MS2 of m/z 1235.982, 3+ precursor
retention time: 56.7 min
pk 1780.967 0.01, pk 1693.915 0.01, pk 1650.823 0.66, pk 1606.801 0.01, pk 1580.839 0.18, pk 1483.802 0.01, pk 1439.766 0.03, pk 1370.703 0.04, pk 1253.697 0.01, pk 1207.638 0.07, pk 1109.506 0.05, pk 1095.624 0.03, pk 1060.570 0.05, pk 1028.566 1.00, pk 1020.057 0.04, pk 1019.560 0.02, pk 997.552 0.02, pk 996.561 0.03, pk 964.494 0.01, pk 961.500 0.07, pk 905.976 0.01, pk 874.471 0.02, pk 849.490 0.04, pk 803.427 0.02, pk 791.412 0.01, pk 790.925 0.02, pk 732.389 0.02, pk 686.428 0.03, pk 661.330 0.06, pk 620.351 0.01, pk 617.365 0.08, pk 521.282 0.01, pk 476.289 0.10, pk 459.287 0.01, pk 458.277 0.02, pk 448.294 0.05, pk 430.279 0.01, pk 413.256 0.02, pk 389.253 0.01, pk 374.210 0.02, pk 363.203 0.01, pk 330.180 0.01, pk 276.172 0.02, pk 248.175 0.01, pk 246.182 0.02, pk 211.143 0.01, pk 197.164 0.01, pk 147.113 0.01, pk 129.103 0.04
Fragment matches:
* 147.11 = y1 +K
* 246.18 = y2 +V
* 617.37 = y6
* 732.39 = y7 +D
* 803.43 = y8 +A
* 874.47 = y9 +A
* 961.50 = y10 +S
* 1060.57 = y11 +V
* 1207.64 = y12 +F
* 1370.70 = y13 +Y
* 1483.80 = y14 +L
* 1580.84 = y15 +P
* 790.93 = y15^2+
* 1693.92 = y16 +L
* 1780.97 = y17 +S
* 1028.57 = y19^2+ +KF
* 1650.82 = b14
* 129.10 = y1-H2O
* 1019.56 = y19-H2O^2+
* 1020.06 = y19-NH3^2+
* 211.14 = int LP
* 248.18 = int KF-CO
* 276.17 = int KF
* 363.20 = int KSF
* 374.21 = int PLY
* 476.29 = int KFSL
* 521.28 = int PLYF
* 620.35 = int PLYFV
First choice: [Acetyl]-DDINVTQKSFNFAKKFSLPLYFVSAADGTNVVK (confidence 98%)
Modifications: acetylation on the N-terminus
Theoretical neutral mass: 3704.9090 Da
Share of listed intensity explained: 85%
Backbone bonds with an ion: 15 of 32
Observed mass: 3704.924 Da

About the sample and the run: The sample originates from Homo sapiens. Fragment ions were generated by HCD.